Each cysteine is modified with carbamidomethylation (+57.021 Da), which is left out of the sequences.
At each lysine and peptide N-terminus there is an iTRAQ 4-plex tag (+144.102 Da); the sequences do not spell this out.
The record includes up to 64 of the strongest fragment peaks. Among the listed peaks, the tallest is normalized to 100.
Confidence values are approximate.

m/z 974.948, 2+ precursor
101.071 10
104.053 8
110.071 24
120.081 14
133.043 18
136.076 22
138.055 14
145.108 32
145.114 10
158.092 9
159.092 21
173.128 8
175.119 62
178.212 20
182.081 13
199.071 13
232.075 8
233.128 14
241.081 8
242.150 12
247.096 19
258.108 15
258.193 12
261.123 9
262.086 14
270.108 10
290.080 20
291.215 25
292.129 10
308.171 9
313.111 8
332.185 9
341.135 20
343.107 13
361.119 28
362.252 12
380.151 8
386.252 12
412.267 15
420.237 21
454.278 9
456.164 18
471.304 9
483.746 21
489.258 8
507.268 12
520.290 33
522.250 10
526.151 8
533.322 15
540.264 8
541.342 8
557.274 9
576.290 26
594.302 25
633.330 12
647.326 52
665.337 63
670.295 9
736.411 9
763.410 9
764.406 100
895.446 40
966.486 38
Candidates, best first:
1) FQSSAVMALQEACEAY, probability 99%
Modifications: only the fixed ones
Calculated mass: 1947.8828 Da
Share of listed intensity explained: 47%
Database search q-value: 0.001
Neutral mass: 1947.881 Da
Cleavage: one end was not made by the enzyme
Residues whose order the peaks leave open: F1-Q2, L9-A15
Marked peaks:
m/z 101.071: imm Q
m/z 104.053: imm M
m/z 120.081: imm F
m/z 133.043: imm C(cam)
m/z 136.076: imm Y
m/z 145.108: tag ion
m/z 182.081: y(1)
m/z 343.107: int. EAC-H2O
m/z 361.119: int. EAC
m/z 420.237: b(2)
m/z 489.258: b(3)-H2O
m/z 507.268: b(3)
m/z 576.290: b(4)-H2O
m/z 594.302: b(4)
m/z 647.326: b(5)-H2O
m/z 665.337: b(5)
m/z 736.411: a(6)
m/z 764.406: b(6)
m/z 895.446: b(7)
m/z 966.486: b(8)

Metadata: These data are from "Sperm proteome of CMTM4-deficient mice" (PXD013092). This one is from Mus musculus. The sample: material: sperm; itraq mix: Cmtm4 knockout and wild type. The proteins underwent trypsin digestion. The data come from Q Exactive.